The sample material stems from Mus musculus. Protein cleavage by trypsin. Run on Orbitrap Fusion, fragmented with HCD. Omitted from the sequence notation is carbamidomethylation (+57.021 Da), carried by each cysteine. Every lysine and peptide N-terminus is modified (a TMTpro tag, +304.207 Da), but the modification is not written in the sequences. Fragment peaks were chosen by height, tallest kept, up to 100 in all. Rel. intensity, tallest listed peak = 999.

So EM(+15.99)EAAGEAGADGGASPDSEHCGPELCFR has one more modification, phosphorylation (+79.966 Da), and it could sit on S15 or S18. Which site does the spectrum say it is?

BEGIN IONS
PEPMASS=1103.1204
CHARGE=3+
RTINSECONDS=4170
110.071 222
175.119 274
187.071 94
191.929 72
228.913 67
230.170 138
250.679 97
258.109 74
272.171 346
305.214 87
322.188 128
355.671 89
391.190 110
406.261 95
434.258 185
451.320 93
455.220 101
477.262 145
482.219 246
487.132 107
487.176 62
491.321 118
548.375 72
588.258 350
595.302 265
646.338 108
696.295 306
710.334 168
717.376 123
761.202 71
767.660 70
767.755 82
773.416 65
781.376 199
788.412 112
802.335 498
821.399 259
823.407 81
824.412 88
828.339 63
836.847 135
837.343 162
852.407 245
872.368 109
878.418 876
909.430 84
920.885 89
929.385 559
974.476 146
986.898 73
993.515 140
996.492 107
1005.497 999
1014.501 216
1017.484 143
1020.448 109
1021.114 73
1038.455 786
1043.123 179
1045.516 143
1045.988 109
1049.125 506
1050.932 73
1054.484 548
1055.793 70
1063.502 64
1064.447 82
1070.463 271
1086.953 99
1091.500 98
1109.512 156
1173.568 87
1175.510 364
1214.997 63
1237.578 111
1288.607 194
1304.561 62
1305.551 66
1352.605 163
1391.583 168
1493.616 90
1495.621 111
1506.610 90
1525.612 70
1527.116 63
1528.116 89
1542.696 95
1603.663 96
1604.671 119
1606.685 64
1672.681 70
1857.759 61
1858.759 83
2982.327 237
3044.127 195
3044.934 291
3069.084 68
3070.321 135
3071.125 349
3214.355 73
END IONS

Agreement with y11++ at 696.295, y13++ at 802.335 and y13+ at 1603.663 is found for S15 but not for S18. The position is S15, as in EM(+15.99)EAAGEAGADGGAS(+79.97)PDSEHCGPELCFR.

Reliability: secure
Fragment matches: 175.119 y1+, 322.188 y2+, 482.219 y3+, 595.302 y4+, 821.399 y6+, 878.418 y7+, 1175.510 y9+, 588.258 y9++, 1304.561 y10+, 1391.583 y11+, 696.295 y11++, 1506.610 y12+, 1603.663 y13+, 802.335 y13++, 434.258 b1+, 710.334 b3+, 781.376 b4+, 852.407 b5+, 909.430 b6+, 1109.512 b8+, 1237.578 b10+, 1352.605 b11+, 1672.681 y14-H3PO4+, 836.847 y14-H3PO4++, 872.368 y15-H3PO4++, 1857.759 y17-H3PO4+, 929.385 y17-H3PO4++, 986.898 y18-H3PO4++, 1050.932 y20-H3PO4++, 1214.997 y24-H3PO4++, 646.338 b3-CH4SO+, 717.376 b4-CH4SO+, 788.412 b5-CH4SO+, 974.476 b7-CH4SO+, 1045.516 b8-CH4SO+, 1091.500 b8-H2O+, 1173.568 b10-CH4SO+, 1606.685 b15-H3PO4+, 406.261 a1+, 824.412 a5+, 1070.463 precursor-H3PO4+++, 187.071 GE internal, 258.109 AGE internal, 110.071 immonium H, 305.214 tag ion, 837.343 y14-H3PO4++ M+1, 1604.671 y13+ M+1, 1858.759 y17-H3PO4+ M+1